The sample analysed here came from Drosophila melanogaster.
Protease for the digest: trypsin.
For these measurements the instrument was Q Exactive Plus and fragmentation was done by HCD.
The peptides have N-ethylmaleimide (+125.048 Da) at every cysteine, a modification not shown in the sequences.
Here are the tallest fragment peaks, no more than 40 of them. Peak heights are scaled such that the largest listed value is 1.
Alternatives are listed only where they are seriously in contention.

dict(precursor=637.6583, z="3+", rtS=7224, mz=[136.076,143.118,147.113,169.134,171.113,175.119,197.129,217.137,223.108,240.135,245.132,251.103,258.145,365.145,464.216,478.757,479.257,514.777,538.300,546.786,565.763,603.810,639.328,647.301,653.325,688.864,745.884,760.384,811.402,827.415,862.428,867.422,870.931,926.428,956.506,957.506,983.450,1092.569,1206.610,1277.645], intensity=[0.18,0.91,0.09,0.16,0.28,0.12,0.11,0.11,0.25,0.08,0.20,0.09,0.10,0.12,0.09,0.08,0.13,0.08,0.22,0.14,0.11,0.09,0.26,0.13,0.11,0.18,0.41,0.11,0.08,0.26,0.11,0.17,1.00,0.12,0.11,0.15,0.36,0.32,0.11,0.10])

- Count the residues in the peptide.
  Peptide length = 17 residues.

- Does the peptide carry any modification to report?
  No, nothing to report.

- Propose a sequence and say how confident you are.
  GISYNVANPKDVDTYVR
Estimated probability: 99%

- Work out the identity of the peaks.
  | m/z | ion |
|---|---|
| 136.08 | imm(Y) |
| 143.12 | a2 |
| 171.11 | b2 |
| 175.12 | y1 |
| 223.11 | internal-SY-CO |
| 240.14 | b3-H2O |
| 251.10 | internal-SY |
| 258.15 | b3 |
| 365.15 | internal-SYN |
| 464.22 | internal-SYNV |
| 538.30 | y4 |
| 546.79 | y9^2 |
| 603.81 | y10^2 |
| 639.33 | y11^2 |
| 653.33 | y5 |
| 688.86 | y12^2 |
| 745.88 | y13^2 |
| 827.42 | y14^2 |
| 867.42 | y7 |
| 870.93 | y15^2 |
| 1092.57 | y9 |
| 1206.61 | y10 |
| 1277.65 | y11 |

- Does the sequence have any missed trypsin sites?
  1: after K10.

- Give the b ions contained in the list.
  b2 and b3.